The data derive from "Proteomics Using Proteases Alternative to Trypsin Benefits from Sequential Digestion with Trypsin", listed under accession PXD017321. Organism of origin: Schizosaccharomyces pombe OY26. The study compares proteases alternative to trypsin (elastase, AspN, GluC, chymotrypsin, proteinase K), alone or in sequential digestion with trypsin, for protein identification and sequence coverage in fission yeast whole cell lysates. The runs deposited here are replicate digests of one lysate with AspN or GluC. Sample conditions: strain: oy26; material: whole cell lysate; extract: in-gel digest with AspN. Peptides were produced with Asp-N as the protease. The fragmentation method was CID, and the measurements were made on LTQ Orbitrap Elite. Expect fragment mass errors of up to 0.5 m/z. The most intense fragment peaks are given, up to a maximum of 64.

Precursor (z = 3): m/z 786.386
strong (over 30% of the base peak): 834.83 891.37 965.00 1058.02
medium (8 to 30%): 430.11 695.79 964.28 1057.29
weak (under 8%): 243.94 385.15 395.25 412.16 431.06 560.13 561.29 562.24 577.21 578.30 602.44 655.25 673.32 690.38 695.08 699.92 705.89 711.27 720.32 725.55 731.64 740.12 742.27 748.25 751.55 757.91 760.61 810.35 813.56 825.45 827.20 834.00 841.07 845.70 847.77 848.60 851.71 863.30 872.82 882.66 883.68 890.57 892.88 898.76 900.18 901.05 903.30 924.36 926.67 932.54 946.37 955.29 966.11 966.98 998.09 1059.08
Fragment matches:
- 243.94: b2
- 430.11: b3
- 431.06: b3 isotope
- 577.21: b4
- 602.44: y11++
- 690.38: b5
- 695.79: y13++
- 834.83: y15++
- 891.37: y16++
- 964.28: y17++
- 1058.02: y18++
Proposed peptide: DQWFLDYGEASWKAVTEKAL (very likely, 90%)
Explained intensity: 53% | Cleavages seen: 6 of 19 | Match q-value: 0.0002 | Protein: Putative leucine--tRNA ligase, cytoplasmic (lrs1, Q10490) | Location: 552-571